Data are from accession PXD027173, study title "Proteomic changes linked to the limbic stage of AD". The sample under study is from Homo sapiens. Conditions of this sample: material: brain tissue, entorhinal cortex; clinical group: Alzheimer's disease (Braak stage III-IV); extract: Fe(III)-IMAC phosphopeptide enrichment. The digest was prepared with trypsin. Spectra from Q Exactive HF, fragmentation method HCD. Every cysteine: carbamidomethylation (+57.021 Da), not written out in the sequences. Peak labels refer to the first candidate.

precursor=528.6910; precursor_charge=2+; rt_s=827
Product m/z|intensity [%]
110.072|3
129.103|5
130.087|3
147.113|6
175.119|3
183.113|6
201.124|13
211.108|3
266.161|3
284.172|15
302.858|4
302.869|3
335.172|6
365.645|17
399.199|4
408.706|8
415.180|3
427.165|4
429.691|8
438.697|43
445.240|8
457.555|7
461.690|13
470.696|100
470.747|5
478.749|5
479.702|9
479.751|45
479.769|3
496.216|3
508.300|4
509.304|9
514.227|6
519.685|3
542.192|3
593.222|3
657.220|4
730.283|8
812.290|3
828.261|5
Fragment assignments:
| m/z | ion |
|---|---|
| 365.645 | y6-H3PO4++ |
| 284.172 | y2+ |
| 201.124 | a2+ |
| 479.702 | p-H3PO4++ |
| 730.283 | y6-H3PO4+ |
| 514.227 | y4+ |
| 147.113 | y1+ |
| 828.261 | y6+ |
| 129.103 | y1-H2O+ |
| 399.199 | y3+ |
| 211.108 | b2-H2O+ |
| 110.072 | Imm-H |
| 266.161 | y2-H2O+ |
| 519.685 | p-H2O++ |
| 812.290 | b7-H3PO4+ |
| 496.216 | y4-H2O+ |
| 415.180 | y7-H3PO4++ |
| 130.087 | y1-NH3+ |
Best hit: EVS[+79.9663]M[+15.9949]DDHK
Confidence: 0.99
Alternatives: -
PTMs: phosphorylation on S3 and oxidation on M4 | Formula: C38H62N11O20PS | Calculated mass: 1055.3631 Da | Precursor error: +4.1 ppm | Bonds covered: 5 of 7 | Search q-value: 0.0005 | Protein match: Sodium/potassium-transporting ATPase subunit alpha-1 (ATP1A1, P05023) | Residues: 38-45